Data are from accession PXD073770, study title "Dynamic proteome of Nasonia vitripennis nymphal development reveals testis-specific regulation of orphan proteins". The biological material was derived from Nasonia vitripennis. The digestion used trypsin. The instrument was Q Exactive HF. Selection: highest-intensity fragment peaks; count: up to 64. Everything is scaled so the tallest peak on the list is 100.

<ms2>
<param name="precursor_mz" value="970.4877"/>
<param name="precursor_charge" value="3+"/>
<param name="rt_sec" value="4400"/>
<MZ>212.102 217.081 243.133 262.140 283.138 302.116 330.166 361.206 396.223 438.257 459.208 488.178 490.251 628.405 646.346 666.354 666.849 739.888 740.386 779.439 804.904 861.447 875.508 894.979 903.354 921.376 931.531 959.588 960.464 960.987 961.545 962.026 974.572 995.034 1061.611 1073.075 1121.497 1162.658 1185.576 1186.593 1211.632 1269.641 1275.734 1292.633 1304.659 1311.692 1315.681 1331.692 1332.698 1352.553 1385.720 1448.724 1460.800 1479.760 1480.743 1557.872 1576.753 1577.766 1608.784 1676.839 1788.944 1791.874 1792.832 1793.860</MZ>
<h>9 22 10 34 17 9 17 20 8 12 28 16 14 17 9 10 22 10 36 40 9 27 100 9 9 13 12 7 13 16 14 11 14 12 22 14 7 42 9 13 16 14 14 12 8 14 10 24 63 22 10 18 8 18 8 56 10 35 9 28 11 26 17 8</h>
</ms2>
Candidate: GPM[+15.9949]ADGGYGVTVC[+57.0215]APGGAITSVPNFTLRK (confidence 90%)
Elemental formula: C126H201N35O40S2
Theoretical neutral mass: 2908.4211 Da
Source protein: Tripeptidyl-peptidase 2 (100122357, A0A7M7IQV3)
Protein positions: 417-445
Organism: Nasonia vitripennis
Measured neutral mass: 2908.441 Da
Stretches of unproven order: G1-M3, A4-D5, G6-Y8, G9-V10, T11-V12, C13-A14, G16-A18, P23-K29
Annotation: y7 at 875.508, y15 at 1557.872, y10 at 1162.658, y15^2+ at 779.439, y9 at 1061.611, b14 at 1352.553, internal APGG at 283.138, b5 at 488.178, y24^2+ at 1211.632, y11 at 1275.734, y21^2+ at 1073.075, y8 at 974.572, b10 at 921.376, y7^2+ at 438.257, y19^2+ at 995.034, y17 at 1788.944, y17^2+ at 894.979, internal PGG at 212.102, b10-H2O at 903.354, b3 at 302.116, y14 at 1460.800, internal PGGAI at 396.223, y26^2+ at 1304.659, b12 at 1121.497
Probable co-eluting peptide: SELEFPGVRFEGVEVDK (2+, m/z 968.98): b2 at 217.081, y2 at 262.140, b3 at 330.166, y3 at 361.206, b4 at 459.208, y4 at 490.251, y12 at 1331.692, b14 at 1576.753